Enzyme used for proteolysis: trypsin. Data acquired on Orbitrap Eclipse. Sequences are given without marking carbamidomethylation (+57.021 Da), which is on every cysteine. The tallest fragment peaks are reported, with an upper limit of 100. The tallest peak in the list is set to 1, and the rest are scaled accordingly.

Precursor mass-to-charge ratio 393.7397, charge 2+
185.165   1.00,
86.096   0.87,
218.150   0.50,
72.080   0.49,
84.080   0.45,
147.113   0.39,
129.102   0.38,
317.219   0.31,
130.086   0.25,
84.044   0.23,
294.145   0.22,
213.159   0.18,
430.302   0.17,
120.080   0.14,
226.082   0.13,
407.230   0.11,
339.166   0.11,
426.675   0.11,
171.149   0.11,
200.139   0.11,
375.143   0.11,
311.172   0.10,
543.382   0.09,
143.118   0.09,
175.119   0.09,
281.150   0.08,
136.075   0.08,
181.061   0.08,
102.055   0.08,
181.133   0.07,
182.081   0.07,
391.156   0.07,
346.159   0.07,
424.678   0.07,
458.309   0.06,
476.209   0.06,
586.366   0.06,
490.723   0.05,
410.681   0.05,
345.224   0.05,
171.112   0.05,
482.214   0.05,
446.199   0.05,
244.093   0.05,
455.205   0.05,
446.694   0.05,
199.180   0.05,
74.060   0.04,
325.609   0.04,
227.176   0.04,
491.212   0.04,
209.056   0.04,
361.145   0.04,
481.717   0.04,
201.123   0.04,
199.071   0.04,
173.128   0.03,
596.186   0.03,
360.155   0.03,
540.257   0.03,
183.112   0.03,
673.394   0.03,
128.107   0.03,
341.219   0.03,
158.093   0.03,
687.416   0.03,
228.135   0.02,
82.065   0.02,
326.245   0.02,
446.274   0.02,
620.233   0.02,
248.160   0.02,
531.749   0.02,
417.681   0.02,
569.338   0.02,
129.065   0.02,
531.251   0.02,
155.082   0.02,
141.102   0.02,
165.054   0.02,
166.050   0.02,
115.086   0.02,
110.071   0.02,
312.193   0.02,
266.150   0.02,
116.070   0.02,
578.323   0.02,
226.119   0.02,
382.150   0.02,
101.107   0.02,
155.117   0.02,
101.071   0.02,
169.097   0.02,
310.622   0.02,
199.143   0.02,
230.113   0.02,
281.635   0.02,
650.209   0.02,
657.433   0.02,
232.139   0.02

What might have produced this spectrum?
ENLLVAK
Estimated confidence: 99%

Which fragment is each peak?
{"immonium L/I": 86.10, "y2": 218.15, "immonium V": 72.08, "immonium K-NH3": 84.08, "y1": 147.11, "y1-H2O": 129.10, "y3": 317.22, "y1-NH3": 130.09, "immonium E-H2O": 84.04, "y4": 430.30, "b2-H2O": 226.08, "b3-H2O": 339.17, "y2-H2O": 200.14, "y5": 543.38, "a1": 102.06, "b2": 244.09, "y2-NH3": 201.12, "internal NLL": 341.22, "internal LLV": 326.25, "immonium K": 101.11, "y6": 657.43}